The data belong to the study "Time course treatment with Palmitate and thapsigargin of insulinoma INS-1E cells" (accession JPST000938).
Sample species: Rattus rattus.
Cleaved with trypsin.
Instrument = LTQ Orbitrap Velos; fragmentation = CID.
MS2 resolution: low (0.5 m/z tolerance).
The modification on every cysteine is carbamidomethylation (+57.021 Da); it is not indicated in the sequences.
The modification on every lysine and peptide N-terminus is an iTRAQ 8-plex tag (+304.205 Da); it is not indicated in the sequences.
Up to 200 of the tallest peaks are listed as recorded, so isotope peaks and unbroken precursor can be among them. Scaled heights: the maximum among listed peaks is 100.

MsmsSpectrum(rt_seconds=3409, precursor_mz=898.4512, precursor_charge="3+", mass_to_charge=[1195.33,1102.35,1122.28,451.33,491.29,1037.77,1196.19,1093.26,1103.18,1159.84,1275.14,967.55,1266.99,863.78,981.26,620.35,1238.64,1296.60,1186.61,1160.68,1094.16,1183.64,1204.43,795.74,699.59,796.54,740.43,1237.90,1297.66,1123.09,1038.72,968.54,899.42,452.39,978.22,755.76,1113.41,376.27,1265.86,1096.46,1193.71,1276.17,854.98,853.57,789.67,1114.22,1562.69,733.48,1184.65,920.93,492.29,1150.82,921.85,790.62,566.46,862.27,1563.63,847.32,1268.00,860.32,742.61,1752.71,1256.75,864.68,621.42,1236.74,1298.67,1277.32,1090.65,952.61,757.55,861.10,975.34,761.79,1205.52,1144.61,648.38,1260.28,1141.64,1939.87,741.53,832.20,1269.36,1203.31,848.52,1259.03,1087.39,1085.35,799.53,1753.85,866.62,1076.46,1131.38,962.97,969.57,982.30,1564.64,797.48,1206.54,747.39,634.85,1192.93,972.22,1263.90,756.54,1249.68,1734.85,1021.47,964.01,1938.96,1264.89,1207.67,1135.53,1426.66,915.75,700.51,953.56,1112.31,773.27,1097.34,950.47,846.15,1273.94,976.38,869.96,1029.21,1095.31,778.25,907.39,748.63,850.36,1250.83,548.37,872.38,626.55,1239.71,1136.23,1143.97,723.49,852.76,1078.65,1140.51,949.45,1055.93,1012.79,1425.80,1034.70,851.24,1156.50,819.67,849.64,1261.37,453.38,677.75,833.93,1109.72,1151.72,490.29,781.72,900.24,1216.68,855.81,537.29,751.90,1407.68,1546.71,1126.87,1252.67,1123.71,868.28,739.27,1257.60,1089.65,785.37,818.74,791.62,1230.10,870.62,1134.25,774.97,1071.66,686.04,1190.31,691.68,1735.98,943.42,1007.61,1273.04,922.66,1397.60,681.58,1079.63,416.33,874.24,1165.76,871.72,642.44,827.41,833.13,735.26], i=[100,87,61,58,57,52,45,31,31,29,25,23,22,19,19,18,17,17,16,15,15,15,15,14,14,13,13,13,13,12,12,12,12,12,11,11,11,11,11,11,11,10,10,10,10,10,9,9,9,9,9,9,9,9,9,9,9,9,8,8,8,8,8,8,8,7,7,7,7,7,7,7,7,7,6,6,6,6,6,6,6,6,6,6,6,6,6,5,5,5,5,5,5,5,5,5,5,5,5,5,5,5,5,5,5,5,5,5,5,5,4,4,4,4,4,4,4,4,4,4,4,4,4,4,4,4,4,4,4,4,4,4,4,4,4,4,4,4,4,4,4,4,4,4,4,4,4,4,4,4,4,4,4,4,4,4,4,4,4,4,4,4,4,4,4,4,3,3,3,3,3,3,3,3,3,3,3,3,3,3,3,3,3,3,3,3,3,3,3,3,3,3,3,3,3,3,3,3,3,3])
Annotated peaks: b1 (376.27), y3 (451.33), y3+i (452.39), b2 (491.29), b2+i (492.29), y4-18 (548.37), b8^2 or y4 (566.46), b3 (620.35), b3+i (621.42), b10^2 (699.59), b4 (733.48), y6 (740.43), y6+i (741.53), b11^2 (755.76), y7 (853.57), b13-18^2 (854.98), y14^2 (860.32), b13^2 (863.78), b14^2 (920.93), y8 (967.55), y8+i (968.54), y17^2 (981.26), y18^2 (1037.77), y19-18^2 (1093.26), y9 (1096.46), y9+i (1097.34), y19^2 (1102.35), b18^2 (1122.28), y20-18^2 (1150.82), y20^2 (1159.84), y10 (1183.64), y10+i (1184.65), y11 (1296.60), y11+i (1297.66), y12 (1425.80), y13 (1562.69), y13+i (1563.63)
ID: ADELGGQRHELSENLSSDYLR (confidence 0.99)
Formula: C106[13C]7H181N34[15N]O41
Monoisotopic mass: 2692.3359 Da
Error: -1.5 ppm
Intensity explained: 39%
Cleavages seen: 14 of 20
Protein: Family with sequence similarity 135, member A (Fam135a, A0A8I5ZQV8)
Protein positions: 1145-1165